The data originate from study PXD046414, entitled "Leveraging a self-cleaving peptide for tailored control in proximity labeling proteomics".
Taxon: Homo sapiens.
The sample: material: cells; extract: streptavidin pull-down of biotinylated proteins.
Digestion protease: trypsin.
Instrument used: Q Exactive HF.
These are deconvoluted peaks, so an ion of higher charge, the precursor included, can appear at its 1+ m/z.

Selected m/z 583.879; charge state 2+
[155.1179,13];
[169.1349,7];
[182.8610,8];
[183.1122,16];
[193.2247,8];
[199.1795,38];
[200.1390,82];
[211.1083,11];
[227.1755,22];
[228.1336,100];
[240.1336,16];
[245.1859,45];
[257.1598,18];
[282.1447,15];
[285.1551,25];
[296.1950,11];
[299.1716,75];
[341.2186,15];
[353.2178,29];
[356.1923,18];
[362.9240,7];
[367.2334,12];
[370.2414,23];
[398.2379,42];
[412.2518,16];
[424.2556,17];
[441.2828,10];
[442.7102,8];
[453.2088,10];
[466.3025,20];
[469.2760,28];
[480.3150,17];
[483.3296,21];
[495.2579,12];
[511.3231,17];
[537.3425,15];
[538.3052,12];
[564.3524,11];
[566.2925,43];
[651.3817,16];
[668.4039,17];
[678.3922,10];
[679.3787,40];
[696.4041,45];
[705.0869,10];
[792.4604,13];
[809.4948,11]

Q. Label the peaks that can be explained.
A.
200.1390: a2
211.1083: b2-17
227.1755: y2-18
228.1336: b2
245.1859: y2
282.1447: b3-17
285.1551: int(LGGG)
299.1716: b3
341.2186: int(GGLL)
412.2518: b4
441.2828: a5
469.2760: b5
566.2925: b7-17
668.4039: a8
678.3922: b8-18
679.3787: b8-17
696.4041: b8
792.4604: b9-17
809.4948: b9

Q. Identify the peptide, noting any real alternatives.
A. NLALGGGLLLLL (prob. 0.99)